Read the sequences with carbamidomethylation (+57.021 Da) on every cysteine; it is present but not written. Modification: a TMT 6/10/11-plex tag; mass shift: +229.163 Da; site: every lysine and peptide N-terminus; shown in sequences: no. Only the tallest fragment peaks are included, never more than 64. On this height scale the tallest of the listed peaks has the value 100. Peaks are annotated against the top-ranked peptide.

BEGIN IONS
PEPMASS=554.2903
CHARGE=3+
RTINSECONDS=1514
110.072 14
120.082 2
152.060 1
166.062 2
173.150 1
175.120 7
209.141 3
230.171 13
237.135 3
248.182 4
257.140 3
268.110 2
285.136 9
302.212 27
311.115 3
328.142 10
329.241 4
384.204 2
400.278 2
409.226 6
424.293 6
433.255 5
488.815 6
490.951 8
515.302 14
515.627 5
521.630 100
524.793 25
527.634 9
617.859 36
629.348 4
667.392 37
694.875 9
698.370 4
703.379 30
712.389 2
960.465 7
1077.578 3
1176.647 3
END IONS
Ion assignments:
- y1 +R, 175.120
- y3 2+ +AK, 302.212
- y5 2+ +FD, 433.255
- b1 +V, 329.241
- b2 +A, 400.278
- b3 +D, 515.302
- b4 +N, 629.348
- y7-H3PO4 2+, 524.793
- b5-H3PO4, 698.370
- b7-H3PO4, 960.465
- b9-H3PO4 2+, 694.875
- prec-H3PO4 3+, 521.630
- imm(F), 120.082
- whole tag, 230.171
Proposed peptides:
* VADNS[Phospho]FDAKR (99%)
Modified residues: phosphorylation on S5
Chemical formula: C63[13C]8H116N17[15N]2O24P
Error: +6.2 ppm
Matched intensity: 52%
Bond coverage: 7 of 9
Source protein: Nucleolar and coiled-body phosphoprotein 1 (NOLC1, Q14978)
Protein's organism: Homo sapiens
Precursor neutral mass: 1659.849 Da

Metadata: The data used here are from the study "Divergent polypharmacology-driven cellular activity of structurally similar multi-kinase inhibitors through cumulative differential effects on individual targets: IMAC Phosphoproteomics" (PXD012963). Sample organism: Homo sapiens. Recorded for this sample: strain: NCI-H1155; material: cells; health: lung cancer cell line; dose: 1 µM; time: 3 h; extract: IMAC phosphopeptide enrichment; tmt channels: DMSO vehicle, foretinib, cabozantinib (duplicates each). The proteins underwent trypsin digestion. The mass spectrometer used for acquisition was Q Exactive.